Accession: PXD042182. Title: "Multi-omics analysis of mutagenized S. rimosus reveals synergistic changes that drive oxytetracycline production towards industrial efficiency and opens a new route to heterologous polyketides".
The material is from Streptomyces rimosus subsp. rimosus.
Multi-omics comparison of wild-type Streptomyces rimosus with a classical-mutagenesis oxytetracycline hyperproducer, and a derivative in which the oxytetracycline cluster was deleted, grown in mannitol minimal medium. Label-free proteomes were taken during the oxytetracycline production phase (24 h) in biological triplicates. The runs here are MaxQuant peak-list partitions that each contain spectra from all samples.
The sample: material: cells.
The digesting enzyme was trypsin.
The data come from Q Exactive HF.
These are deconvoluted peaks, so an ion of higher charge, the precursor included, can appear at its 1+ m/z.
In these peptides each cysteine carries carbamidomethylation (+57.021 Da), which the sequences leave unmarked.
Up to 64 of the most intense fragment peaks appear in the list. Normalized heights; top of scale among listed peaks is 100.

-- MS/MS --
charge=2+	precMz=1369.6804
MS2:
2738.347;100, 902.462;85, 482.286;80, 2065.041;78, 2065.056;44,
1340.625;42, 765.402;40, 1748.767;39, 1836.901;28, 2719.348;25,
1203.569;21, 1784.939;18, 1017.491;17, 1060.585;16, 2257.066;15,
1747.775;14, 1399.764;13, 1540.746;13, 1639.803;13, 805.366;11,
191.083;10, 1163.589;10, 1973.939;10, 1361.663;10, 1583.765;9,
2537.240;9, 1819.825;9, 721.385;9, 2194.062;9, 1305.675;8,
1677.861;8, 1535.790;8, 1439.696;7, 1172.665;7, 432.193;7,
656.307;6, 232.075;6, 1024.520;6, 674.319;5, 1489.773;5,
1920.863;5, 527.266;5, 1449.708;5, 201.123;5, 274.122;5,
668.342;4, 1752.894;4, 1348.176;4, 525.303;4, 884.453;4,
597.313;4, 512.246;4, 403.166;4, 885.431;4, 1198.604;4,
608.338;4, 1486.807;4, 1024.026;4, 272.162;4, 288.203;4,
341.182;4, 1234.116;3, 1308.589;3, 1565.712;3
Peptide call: TVACLEPGGTLVTVHWDHPADGHLR [secure]
Formula: C120H184N36O36S
Theoretical neutral mass: 2737.3395 Da
Precursor error: +2.5 ppm
Share of listed intensity explained: 67%
Protein: Trans-aconitate 2-methyltransferase (tam1, A0ABY3YT96)
Protein's organism: Streptomyces rimosus
Neutral mass: 2737.346 Da
Interpreted peaks: p at 2738.35; y8 at 902.46; y4 at 482.29; y19 at 2065.04; y11 at 1340.63; y7 at 765.40; b17 at 1836.90; y10 at 1203.57; y9 at 1017.49; b21 at 2257.07; y13 at 1540.75; y14 at 1639.80; b18 at 1973.94; y20 at 2194.06; b15 at 1535.79; y12 at 1439.70; b4 at 432.19; b6-H2O at 656.31; int(AC) at 232.08; y19-NH3++ at 1024.52; b6 at 674.32; b5-H2O at 527.27; b2 at 201.12; int(CL) at 274.12; y6 at 668.34; y15 at 1752.89; int(PGGTLV) at 525.30; y8-H2O at 884.45; y5 at 597.31; int(CLE) at 403.17; b12 at 1198.60; y19-H2O++ at 1024.03; b3 at 272.16; y2 at 288.20; y22++ at 1234.12